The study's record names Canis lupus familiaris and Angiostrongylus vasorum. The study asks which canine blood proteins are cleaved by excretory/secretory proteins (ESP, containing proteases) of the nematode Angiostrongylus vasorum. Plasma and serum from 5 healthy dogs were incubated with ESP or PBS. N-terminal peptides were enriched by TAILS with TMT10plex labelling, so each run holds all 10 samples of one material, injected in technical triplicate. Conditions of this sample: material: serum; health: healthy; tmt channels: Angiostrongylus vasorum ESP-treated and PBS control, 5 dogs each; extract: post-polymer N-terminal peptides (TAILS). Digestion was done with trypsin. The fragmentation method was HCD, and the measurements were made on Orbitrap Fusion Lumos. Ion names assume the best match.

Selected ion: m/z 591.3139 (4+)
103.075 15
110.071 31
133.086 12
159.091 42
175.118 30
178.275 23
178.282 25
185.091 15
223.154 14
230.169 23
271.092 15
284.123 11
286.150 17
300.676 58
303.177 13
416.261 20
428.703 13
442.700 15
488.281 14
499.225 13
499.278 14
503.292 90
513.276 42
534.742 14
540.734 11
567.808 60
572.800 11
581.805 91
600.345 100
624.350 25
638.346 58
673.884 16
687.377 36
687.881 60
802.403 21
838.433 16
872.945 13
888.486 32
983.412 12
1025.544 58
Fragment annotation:
| m/z | ion |
|---|---|
| 110.071 | imm H |
| 159.091 | imm W |
| 175.118 | y1 |
| 185.091 | internal SP |
| 230.169 | whole tag |
| 286.150 | y2-NH3 |
| 300.676 | y5++ |
| 303.177 | y2 |
| 416.261 | y3 |
| 503.292 | y4 |
| 513.276 | b6++ |
| 572.800 | b7-H2O++ |
| 581.805 | b7++ |
| 600.345 | y5 |
| 638.346 | b8++ |
| 687.377 | y6 |
| 687.881 | b9++ |
| 802.403 | y7 |
| 838.433 | b11++ |
| 872.945 | b12-H2O++ |
| 888.486 | b5 |
| 1025.544 | b6 |
Hits:
  (+229.16)-STEIK(+100.02)HHIVWDSPSLQR, 85%
  another sequence or form, 15%
Modified residues: a TMT 6/10/11-plex tag on the N-terminus and succinylation on K5
Formula: C102[13C]4H165N28[15N]O32
Theoretical neutral mass: 2361.2280 Da
Matched intensity: 73%
Cleavages seen: 12 of 16
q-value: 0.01
From protein: Complement C3 (C3, A0A8C0NYP3)
Precursor neutral mass: 2361.226 Da